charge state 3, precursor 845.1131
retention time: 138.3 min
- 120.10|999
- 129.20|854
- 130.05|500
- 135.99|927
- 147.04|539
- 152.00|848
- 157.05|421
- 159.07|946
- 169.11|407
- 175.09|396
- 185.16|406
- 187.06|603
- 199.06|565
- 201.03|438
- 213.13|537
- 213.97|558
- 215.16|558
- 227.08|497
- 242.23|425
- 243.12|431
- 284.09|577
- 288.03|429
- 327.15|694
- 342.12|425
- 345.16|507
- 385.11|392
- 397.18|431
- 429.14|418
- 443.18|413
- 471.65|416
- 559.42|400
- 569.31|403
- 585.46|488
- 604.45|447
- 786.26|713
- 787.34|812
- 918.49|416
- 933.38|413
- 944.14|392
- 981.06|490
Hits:
1. DATGIDPVSLIAFDK[Carbamidomethyl]VVMTADAVK, probability 0.30
2. something unlisted, probability 0.70
Measured neutral mass: 2532.317 Da
Identified fragments: 147.04 y1, 604.45 y6, 933.38 y9, 981.06 y18++, 187.06 b2, 288.03 b3, 345.16 b4, 159.07 a2, 120.10 imm F

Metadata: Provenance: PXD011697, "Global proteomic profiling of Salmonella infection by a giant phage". In terms of species, the sample is from Salmonella phage SPN3US. Proteins were proteolysed with trypsin. Acquisition instrument: Orbitrap Fusion Lumos. Fragment masses are of low resolution, good to about 0.5 m/z.